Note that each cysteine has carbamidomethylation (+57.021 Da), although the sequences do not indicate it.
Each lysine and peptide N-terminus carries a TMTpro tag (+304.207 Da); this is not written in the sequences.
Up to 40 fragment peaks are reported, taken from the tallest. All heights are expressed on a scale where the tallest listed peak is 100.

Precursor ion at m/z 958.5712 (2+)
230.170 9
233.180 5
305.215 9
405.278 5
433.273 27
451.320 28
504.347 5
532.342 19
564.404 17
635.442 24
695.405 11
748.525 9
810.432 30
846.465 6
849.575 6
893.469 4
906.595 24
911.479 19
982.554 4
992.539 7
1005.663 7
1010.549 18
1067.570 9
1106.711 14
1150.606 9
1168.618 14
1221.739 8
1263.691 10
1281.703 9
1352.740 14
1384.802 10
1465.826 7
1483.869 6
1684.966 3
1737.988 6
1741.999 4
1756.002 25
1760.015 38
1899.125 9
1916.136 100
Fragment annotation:
mz,ion
451.32,y(1)
564.40,y(2)
635.44,y(3)
748.53,y(4)
849.58,y(5)
906.60,y(6)
1005.66,y(7)
1106.71,y(8)
1221.74,y(9)
1384.80,y(10)
1483.87,y(11)
433.27,b(1)
532.34,b(2)
695.41,b(3)
810.43,b(4)
911.48,b(5)
1010.55,b(6)
1067.57,b(7)
1168.62,b(8)
1281.70,b(9)
1352.74,b(10)
1465.83,b(11)
893.47,b(5)-H2O
992.54,b(6)-H2O
1150.61,b(8)-H2O
1263.69,b(9)-H2O
405.28,a(1)
504.35,a(2)
982.55,a(6)
1916.14,precursor
305.22,cleaved tag
Proposed peptide: QVYDTVGTIALK
Estimated confidence: secure
Modified residues: only the fixed ones; Formula: C75[13C]14H148N16[15N]4O25; Calculated mass: 1915.1276 Da; Mass error: +0.2 ppm; Share of listed intensity explained: 82%; Backbone bonds with an ion: 11 of 11; Protein's organism: Rattus norvegicus

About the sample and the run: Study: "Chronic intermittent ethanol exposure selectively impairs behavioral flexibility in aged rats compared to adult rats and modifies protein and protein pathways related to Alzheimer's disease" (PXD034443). Sample from Rattus norvegicus. Sample details: material: hippocampus; time: aged (70 weeks old at start); tmt mix: ethanol gavage and water gavage rats; fraction: 9. Proteins were proteolysed with trypsin. The peptides were measured on Q Exactive HF.